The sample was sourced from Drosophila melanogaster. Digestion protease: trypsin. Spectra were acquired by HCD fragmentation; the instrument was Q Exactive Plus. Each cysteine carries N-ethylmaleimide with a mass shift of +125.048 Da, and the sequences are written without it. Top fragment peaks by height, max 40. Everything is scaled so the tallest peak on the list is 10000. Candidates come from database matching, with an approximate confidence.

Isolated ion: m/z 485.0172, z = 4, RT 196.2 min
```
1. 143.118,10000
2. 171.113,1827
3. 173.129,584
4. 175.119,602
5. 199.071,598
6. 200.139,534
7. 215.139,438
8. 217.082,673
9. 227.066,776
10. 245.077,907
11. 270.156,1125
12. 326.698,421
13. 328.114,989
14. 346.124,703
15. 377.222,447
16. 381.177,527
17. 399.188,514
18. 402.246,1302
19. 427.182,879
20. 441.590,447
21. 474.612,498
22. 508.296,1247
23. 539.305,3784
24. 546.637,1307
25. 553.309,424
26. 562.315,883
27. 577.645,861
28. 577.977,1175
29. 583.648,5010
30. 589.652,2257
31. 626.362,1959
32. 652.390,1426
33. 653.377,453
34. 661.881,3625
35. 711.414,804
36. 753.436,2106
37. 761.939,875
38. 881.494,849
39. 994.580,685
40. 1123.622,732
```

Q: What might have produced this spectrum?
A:
#1 GLEDTVAKELQTLHNLR (0.99)

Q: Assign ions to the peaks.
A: 143.118 a2, 171.113 b2, 175.119 y1, 199.071 internal DT-H2O, 200.139 internal AK, 215.139 internal TL, 217.082 internal DT, 227.066 internal ED-H2O, 245.077 internal ED, 270.156 y4^2, 326.698 y5^2, 328.114 internal EDT-H2O, 346.124 internal EDT, 377.222 y6^2, 402.246 y3, 441.590 y11^3, 474.612 y12^3, 508.296 y13^3, 539.305 y4, 546.637 y14^3, 553.309 y9-H2O^2, 562.315 y9^2, 589.652 y15^3, 626.362 y10^2, 652.390 y5, 661.881 y11^2, 711.414 y12^2, 753.436 y6, 761.939 y13^2, 881.494 y7, 994.580 y8, 1123.622 y9

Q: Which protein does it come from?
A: Kinesin heavy chain (Khc, P17210), residues 805 to 821.

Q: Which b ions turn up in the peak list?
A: b2.